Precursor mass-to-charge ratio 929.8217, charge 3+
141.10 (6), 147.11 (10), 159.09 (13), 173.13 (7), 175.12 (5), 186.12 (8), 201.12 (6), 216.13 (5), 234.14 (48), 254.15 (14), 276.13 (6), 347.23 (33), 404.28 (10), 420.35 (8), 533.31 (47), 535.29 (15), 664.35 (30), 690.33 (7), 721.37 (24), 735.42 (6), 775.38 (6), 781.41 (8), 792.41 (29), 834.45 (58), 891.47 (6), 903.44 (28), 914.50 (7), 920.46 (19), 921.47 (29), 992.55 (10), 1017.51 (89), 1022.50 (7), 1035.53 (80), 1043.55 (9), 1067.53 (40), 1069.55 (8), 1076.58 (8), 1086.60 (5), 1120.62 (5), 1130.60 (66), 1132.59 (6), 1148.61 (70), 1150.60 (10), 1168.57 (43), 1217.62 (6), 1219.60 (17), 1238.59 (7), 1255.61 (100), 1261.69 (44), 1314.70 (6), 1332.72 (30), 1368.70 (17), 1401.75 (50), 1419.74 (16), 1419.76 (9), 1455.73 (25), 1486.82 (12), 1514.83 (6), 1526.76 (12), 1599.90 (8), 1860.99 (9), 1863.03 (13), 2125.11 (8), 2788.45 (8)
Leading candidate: [+57.0215]-KYSVWIGGSILASLSTFQQMWISK - likely, 70%; alternatively K[+57.0215]YSVWIGGSILASLSTFQQMWISK - unlikely, 20%
Neutral mass: 2786.443 Da
Fragment assignments for the leading candidate:
1255.61	y10
1017.51	b9-18
1035.53	b9
1148.61	b10
1130.60	b10-18
834.45	b6
1401.75	b13-18
234.14	y2
533.31	y4
1261.69	b11
1168.57	y9
1067.53	y8
347.23	y3
1332.72	b12
664.35	y5
792.41	y6
903.44	y7-17
1455.73	y12
721.37	b5
920.46	y7
1368.70	y11
535.29	b4
159.09	imm(W)
1526.76	y13
147.11	y1
1419.76	b13
186.12	b1
173.13	int SI-28
1238.59	y10-17
891.47	b7
201.12	int SI
1514.83	b14-18
775.38	y6-17
276.13	int FQ
216.13	y2-18
1120.62	a10

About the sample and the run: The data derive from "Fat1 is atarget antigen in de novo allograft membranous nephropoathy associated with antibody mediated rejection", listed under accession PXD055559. The material is from Homo sapiens. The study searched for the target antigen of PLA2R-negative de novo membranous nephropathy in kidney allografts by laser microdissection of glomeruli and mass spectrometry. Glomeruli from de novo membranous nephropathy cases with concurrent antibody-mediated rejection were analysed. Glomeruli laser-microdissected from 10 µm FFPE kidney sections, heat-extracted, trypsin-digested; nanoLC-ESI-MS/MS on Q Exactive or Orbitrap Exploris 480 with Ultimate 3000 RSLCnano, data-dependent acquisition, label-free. Sample conditions: material: kidney allograft glomeruli (laser-microdissected, FFPE). The sample was digested using trypsin.